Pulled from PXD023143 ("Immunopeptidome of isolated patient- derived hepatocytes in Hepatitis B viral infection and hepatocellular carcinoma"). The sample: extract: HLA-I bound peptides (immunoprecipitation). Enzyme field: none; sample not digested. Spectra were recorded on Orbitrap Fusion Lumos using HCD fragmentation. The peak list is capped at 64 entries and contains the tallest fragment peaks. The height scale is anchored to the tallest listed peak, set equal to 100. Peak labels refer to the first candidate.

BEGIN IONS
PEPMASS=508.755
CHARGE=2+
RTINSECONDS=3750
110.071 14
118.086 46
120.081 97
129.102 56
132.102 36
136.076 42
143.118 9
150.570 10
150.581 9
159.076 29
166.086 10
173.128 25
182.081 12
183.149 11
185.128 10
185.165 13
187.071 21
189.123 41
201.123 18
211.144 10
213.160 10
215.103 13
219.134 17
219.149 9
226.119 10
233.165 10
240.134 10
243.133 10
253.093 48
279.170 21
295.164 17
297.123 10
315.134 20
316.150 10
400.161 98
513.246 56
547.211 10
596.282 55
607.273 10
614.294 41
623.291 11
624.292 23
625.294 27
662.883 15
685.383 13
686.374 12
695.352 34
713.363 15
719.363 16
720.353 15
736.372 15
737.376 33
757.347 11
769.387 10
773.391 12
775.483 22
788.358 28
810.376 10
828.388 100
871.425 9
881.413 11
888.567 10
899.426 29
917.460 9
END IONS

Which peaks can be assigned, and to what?
mz,ion
118.086,y1 +V
189.123,y2 +A
253.093,b2 +DH
400.161,b3 +F
513.246,b4 +I
614.294,b5 +T
713.363,b6 +V
828.388,b7 +D
899.426,b8 +A
596.282,b5-H2O
695.352,b6-H2O
810.376,b7-H2O
881.413,b8-H2O
871.425,a8
159.076,int. DA-CO
173.128,int. TV-CO
187.071,int. DA
201.123,int. TV
215.103,int. VD
316.150,int. TVD
110.071,H immonium
120.081,F immonium

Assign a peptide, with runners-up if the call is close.
DHFITVDAV, probability 0.99

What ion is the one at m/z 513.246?
m/z 513.246 is b4: the first 4 residues (DHFI), charge 1+.

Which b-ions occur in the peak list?
b2, b3, b4, b5, b6, b7 and b8.

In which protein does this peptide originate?
Cip1-interacting zinc finger protein (CIZ1, Q9ULV3), residues 729 to 737.

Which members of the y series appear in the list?
y1 and y2.